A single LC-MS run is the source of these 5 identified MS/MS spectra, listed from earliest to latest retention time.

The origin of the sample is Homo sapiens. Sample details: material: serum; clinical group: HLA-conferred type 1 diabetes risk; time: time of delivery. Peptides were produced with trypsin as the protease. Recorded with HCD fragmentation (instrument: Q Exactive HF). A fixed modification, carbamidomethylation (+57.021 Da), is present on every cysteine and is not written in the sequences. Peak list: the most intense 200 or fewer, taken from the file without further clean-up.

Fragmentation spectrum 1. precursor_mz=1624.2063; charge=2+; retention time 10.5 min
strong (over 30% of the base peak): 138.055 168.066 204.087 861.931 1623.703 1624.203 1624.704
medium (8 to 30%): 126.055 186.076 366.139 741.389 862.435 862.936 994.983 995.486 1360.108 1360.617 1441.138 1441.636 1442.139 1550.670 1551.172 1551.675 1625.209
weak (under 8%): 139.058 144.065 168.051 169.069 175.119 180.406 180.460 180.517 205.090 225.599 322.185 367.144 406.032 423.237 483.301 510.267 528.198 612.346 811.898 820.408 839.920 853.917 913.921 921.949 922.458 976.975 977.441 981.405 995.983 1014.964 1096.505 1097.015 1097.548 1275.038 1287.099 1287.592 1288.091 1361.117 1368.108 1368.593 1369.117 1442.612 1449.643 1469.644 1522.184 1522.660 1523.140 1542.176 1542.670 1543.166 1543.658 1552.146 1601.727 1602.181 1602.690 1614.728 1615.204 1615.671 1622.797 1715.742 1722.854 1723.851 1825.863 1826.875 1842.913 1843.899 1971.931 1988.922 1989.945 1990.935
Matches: {"TKPREEQFNSTFR plus an N-glycan near 1607 Da; its composition is open, taking the precursor as the M+1 isotope peak": "90%"}
Ion assignments: {"138.055": "HexNAc fragment oxonium", "139.058": "HexNAc fragment oxonium+i", "144.065": "HexNAc fragment oxonium", "168.066": "HexNAc-2H2O oxonium", "169.069": "HexNAc-2H2O oxonium+i", "175.119": "y1", "186.076": "HexNAc-H2O oxonium", "204.087": "HexNAc oxonium", "205.090": "HexNAc oxonium+i", "322.185": "y2", "366.139": "HexHexNAc oxonium", "367.144": "HexHexNAc oxonium+i", "423.237": "y3", "483.301": "b4", "510.267": "y4", "612.346": "b5", "741.389": "b6", "820.408": "Y0²⁺", "921.949": "Y1²⁺", "922.458": "Y1²⁺+i", "994.983": "Y1+Fuc²⁺", "995.486": "Y1+Fuc²⁺+i", "995.983": "Y1+Fuc²⁺+2i", "1623.703": "parent²⁺", "1624.203": "parent²⁺+i", "1624.704": "parent²⁺+2i", "1625.209": "parent²⁺+3i", "1842.913": "Y1"}

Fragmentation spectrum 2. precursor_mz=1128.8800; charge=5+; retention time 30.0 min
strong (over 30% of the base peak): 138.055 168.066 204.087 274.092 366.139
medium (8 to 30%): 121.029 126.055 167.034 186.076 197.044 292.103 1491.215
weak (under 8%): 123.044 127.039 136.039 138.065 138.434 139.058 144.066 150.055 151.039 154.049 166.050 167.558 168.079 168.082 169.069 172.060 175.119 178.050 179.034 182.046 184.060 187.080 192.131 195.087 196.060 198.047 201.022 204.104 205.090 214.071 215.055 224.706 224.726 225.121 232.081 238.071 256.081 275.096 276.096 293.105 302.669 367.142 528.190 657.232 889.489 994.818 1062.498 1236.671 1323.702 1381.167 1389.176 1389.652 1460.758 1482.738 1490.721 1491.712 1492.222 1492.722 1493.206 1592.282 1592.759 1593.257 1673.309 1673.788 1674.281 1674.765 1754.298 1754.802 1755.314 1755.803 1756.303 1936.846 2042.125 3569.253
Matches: {"HGIQYFNN(HexNAc5Hex6NeuAc3)NTQHSSLFMLNEVKR with an M+2 precursor": "90%"}
Modified residues: an N-glycan of composition HexNAc5Hex6NeuAc3 on N8
Bonds covered: 6 of 22
Species: Homo sapiens
Ion assignments: {"138.055": "HexNAc fragment oxonium", "139.058": "HexNAc fragment oxonium+i", "144.066": "HexNAc fragment oxonium", "168.066": "HexNAc-2H2O oxonium", "169.069": "HexNAc-2H2O oxonium+i", "175.119": "y1", "186.076": "HexNAc-H2O oxonium", "187.080": "HexNAc-H2O oxonium+i", "195.087": "b2", "204.087": "HexNAc oxonium", "205.090": "HexNAc oxonium+i", "274.092": "NeuAc-H2O oxonium", "275.096": "NeuAc-H2O oxonium+i", "292.103": "NeuAc oxonium", "293.105": "NeuAc oxonium+i", "366.139": "HexHexNAc oxonium", "367.142": "HexHexNAc oxonium+i", "528.190": "Hex2HexNAc oxonium", "657.232": "HexHexNAcNeuAc oxonium", "889.489": "y7", "1236.671": "y10", "1323.702": "y11", "1389.176": "Y0²⁺", "1460.758": "y12", "1490.721": "Y1²⁺", "1491.215": "Y1²⁺+i", "1491.712": "Y1²⁺+2i", "1492.222": "Y1²⁺+3i", "1754.298": "Y4²⁺", "1754.802": "Y4²⁺+i", "1755.314": "Y4²⁺+2i", "1755.803": "Y4²⁺+3i"}

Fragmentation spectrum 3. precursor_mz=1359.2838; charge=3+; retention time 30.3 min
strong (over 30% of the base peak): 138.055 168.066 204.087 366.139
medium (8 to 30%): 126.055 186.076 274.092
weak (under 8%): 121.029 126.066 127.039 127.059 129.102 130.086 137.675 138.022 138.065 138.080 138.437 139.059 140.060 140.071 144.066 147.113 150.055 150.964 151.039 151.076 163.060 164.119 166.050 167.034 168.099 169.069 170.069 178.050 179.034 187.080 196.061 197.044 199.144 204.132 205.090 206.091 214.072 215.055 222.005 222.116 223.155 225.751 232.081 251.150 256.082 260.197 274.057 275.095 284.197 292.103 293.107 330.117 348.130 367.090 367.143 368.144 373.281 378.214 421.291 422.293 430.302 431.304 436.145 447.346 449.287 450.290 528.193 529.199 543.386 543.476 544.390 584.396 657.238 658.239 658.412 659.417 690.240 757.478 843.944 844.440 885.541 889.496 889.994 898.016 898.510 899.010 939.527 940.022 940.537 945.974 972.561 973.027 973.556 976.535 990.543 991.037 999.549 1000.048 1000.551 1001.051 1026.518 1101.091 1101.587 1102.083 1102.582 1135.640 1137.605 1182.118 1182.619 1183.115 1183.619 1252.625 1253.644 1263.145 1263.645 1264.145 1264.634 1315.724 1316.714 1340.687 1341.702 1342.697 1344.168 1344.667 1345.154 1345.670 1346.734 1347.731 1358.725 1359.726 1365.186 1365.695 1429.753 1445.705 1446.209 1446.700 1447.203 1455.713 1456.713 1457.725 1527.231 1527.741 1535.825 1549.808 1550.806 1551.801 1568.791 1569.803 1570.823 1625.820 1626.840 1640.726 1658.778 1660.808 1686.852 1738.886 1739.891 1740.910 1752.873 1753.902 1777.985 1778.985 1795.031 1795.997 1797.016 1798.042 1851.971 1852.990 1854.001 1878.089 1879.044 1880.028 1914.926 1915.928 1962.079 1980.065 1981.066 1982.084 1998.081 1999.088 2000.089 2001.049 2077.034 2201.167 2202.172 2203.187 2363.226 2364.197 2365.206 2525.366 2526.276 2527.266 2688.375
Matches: {"VVLHPN(HexNAc5Hex6NeuAc1)YSQVDIGLIK with an M+2 precursor": "90%"}
Modified residues: an N-glycan of composition HexNAc5Hex6NeuAc1 on N6
Bonds covered: 4 of 15
Species: Homo sapiens
Ion assignments: {"129.102": "y1-H2O", "138.055": "HexNAc fragment oxonium", "144.066": "HexNAc fragment oxonium", "168.066": "HexNAc-2H2O oxonium", "169.069": "HexNAc-2H2O oxonium+i", "186.076": "HexNAc-H2O oxonium", "187.080": "HexNAc-H2O oxonium+i", "204.087": "HexNAc oxonium", "205.090": "HexNAc oxonium+i", "206.091": "HexNAc oxonium+2i", "223.155": "int. LH-CO", "251.150": "int. LH", "260.197": "y2", "274.092": "NeuAc-H2O oxonium", "275.095": "NeuAc-H2O oxonium+i", "284.197": "int. IGL", "292.103": "NeuAc oxonium", "293.107": "NeuAc oxonium+i", "366.139": "HexHexNAc oxonium", "367.143": "HexHexNAc oxonium+i", "368.144": "HexHexNAc oxonium+2i", "421.291": "a4", "422.293": "a4+i", "430.302": "y4", "431.304": "y4+i", "449.287": "b4", "450.290": "b4+i", "528.193": "Hex2HexNAc oxonium", "529.199": "Hex2HexNAc oxonium+i", "543.386": "y5", "544.390": "y5+i", "898.016": "Y0²⁺", "999.549": "Y1²⁺", "1000.048": "Y1²⁺+i", "1000.551": "Y1²⁺+2i", "1001.051": "Y1²⁺+3i", "1101.091": "Y2²⁺", "1101.587": "Y2²⁺+i", "1102.083": "Y2²⁺+2i", "1102.582": "Y2²⁺+3i", "1182.118": "Y3²⁺", "1182.619": "Y3²⁺+i", "1183.115": "Y3²⁺+2i", "1183.619": "Y3²⁺+3i", "1263.145": "Y4²⁺", "1263.645": "Y4²⁺+i", "1264.145": "Y4²⁺+2i", "1344.168": "Y5²⁺", "1344.667": "Y5²⁺+i", "1998.081": "Y1", "1999.088": "Y1+i", "2000.089": "Y1+2i"}

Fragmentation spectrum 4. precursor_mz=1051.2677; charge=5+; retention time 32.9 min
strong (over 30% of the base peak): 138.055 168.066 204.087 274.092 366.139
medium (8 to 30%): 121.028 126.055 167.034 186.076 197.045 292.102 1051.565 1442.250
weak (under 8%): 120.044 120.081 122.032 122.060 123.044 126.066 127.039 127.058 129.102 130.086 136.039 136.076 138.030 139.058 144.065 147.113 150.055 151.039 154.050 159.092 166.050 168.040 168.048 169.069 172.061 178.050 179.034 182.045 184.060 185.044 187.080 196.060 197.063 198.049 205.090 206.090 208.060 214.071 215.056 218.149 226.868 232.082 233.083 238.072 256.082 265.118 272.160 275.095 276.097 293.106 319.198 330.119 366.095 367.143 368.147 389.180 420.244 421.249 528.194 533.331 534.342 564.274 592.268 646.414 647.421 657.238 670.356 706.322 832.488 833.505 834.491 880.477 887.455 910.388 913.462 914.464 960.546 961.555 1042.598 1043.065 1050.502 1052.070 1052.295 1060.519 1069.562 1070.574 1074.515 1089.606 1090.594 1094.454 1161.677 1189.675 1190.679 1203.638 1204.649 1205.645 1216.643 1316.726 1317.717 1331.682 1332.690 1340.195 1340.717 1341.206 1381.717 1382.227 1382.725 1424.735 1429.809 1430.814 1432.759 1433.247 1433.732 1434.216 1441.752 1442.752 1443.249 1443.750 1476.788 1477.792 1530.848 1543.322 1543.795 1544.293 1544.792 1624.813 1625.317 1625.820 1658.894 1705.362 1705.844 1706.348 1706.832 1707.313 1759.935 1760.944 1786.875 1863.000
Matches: {"MVSHHNLTTGATLINEQWLLTTAK with an N-glycan of about 2571 Da, composition not settled, taking the precursor as the M+2 isotope peak": "90%"}
Ion assignments: {"129.102": "y1-H2O", "138.055": "HexNAc fragment oxonium", "139.058": "HexNAc fragment oxonium+i", "144.065": "HexNAc fragment oxonium", "147.113": "y1", "168.066": "HexNAc-2H2O oxonium", "169.069": "HexNAc-2H2O oxonium+i", "186.076": "HexNAc-H2O oxonium", "187.080": "HexNAc-H2O oxonium+i", "204.087": "HexNAc oxonium", "205.090": "HexNAc oxonium+i", "274.092": "NeuAc-H2O oxonium", "275.095": "NeuAc-H2O oxonium+i", "276.097": "NeuAc-H2O oxonium+2i", "292.102": "NeuAc oxonium", "293.106": "NeuAc oxonium+i", "319.198": "y3", "366.139": "HexHexNAc oxonium", "367.143": "HexHexNAc oxonium+i", "368.147": "HexHexNAc oxonium+2i", "420.244": "y4", "421.249": "y4+i", "528.194": "Hex2HexNAc oxonium", "533.331": "y5", "564.274": "a5", "592.268": "b5", "646.414": "y6", "647.421": "y6+i", "657.238": "HexHexNAcNeuAc oxonium", "832.488": "y7", "960.546": "y8", "961.555": "y8+i", "1089.606": "y9", "1203.638": "y10", "1204.649": "y10+i", "1205.645": "y10+2i", "1216.643": "y22-NH3²⁺", "1316.726": "y11", "1340.195": "Y0²⁺", "1441.752": "Y1²⁺", "1442.250": "Y1²⁺+i", "1442.752": "Y1²⁺+2i", "1443.249": "Y1²⁺+3i", "1476.788": "b14", "1477.792": "b14+i", "1705.362": "Y4²⁺", "1759.935": "y16", "1760.944": "y16+i"}

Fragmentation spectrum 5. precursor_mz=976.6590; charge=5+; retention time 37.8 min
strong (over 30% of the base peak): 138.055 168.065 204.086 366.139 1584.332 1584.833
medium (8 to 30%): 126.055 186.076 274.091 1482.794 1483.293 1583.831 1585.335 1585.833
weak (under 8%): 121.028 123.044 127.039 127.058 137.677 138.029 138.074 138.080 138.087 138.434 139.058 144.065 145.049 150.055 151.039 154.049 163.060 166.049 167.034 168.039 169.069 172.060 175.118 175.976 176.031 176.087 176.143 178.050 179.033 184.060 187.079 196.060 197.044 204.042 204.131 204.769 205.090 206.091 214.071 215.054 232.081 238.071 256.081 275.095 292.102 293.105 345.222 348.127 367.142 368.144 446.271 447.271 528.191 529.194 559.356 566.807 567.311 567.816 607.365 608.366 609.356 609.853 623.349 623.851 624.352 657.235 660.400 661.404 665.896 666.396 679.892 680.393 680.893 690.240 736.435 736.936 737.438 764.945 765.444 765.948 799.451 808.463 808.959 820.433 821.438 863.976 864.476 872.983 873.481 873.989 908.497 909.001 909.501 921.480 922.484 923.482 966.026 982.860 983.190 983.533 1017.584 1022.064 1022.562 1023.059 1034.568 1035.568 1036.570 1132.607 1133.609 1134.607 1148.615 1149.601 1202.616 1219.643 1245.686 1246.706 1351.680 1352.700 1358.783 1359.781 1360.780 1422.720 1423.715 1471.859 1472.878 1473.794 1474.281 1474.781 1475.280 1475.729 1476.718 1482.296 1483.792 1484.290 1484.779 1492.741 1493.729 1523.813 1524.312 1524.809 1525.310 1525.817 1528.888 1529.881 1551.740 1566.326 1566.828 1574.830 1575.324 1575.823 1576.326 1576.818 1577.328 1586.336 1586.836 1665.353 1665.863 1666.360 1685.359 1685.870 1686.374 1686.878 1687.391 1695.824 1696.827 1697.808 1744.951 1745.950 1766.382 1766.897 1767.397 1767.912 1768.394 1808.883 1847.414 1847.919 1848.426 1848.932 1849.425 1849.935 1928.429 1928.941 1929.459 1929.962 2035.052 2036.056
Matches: {"LSLHRPALEDLLLGSEAN(HexNAc4Hex5NeuAc1)LTCTLTGLR with an M+2 precursor": "90%"}
Modified residues: an N-glycan of composition HexNAc4Hex5NeuAc1 on N18
Bonds covered: 17 of 26
Ion assignments: {"138.055": "HexNAc fragment oxonium", "144.065": "HexNAc fragment oxonium", "168.065": "HexNAc-2H2O oxonium", "169.069": "HexNAc-2H2O oxonium+i", "175.118": "y1", "186.076": "HexNAc-H2O oxonium", "187.079": "HexNAc-H2O oxonium+i", "204.086": "HexNAc oxonium", "205.090": "HexNAc oxonium+i", "206.091": "HexNAc oxonium+2i", "274.091": "NeuAc-H2O oxonium", "275.095": "NeuAc-H2O oxonium+i", "292.102": "NeuAc oxonium", "293.105": "NeuAc oxonium+i", "345.222": "y3", "366.139": "HexHexNAc oxonium", "367.142": "HexHexNAc oxonium+i", "368.144": "HexHexNAc oxonium+2i", "446.271": "y4", "447.271": "y4+i", "528.191": "Hex2HexNAc oxonium", "529.194": "Hex2HexNAc oxonium+i", "559.356": "y5", "566.807": "b10²⁺", "567.311": "b10²⁺+i", "567.816": "b10²⁺+2i", "607.365": "b5", "608.366": "b5+i", "623.349": "b11²⁺", "623.851": "b11²⁺+i", "624.352": "b11²⁺+2i", "657.235": "HexHexNAcNeuAc oxonium", "660.400": "y6", "661.404": "y6+i", "679.892": "b12²⁺", "680.393": "b12²⁺+i", "680.893": "b12²⁺+2i", "736.435": "b13²⁺", "736.936": "b13²⁺+i", "737.438": "b13²⁺+2i", "764.945": "b14²⁺", "765.444": "b14²⁺+i", "765.948": "b14²⁺+2i", "820.433": "y7", "821.438": "y7+i", "872.983": "b16²⁺", "873.481": "b16²⁺+i", "873.989": "b16²⁺+2i", "908.497": "b17²⁺", "909.001": "b17²⁺+i", "909.501": "b17²⁺+2i", "921.480": "y8", "922.484": "y8+i", "923.482": "y8+2i", "1017.584": "b9", "1022.064": "b19²⁺", "1022.562": "b19²⁺+i", "1023.059": "b19²⁺+2i", "1034.568": "y9", "1035.568": "y9+i", "1036.570": "y9+2i", "1132.607": "b10", "1133.609": "b10+i", "1134.607": "b10+2i", "1148.615": "y10", "1245.686": "b11", "1358.783": "b12", "1359.781": "b12+i", "1360.780": "b12+2i", "1471.859": "b13", "1482.296": "Y0²⁺", "1482.794": "Y0²⁺+i", "1483.293": "Y0²⁺+2i", "1483.792": "Y0²⁺+3i", "1492.741": "y14", "1583.831": "Y1²⁺", "1584.332": "Y1²⁺+i", "1584.833": "Y1²⁺+2i", "1585.335": "Y1²⁺+3i", "1847.414": "Y4²⁺", "1847.919": "Y4²⁺+i", "1848.426": "Y4²⁺+2i", "1848.932": "Y4²⁺+3i"}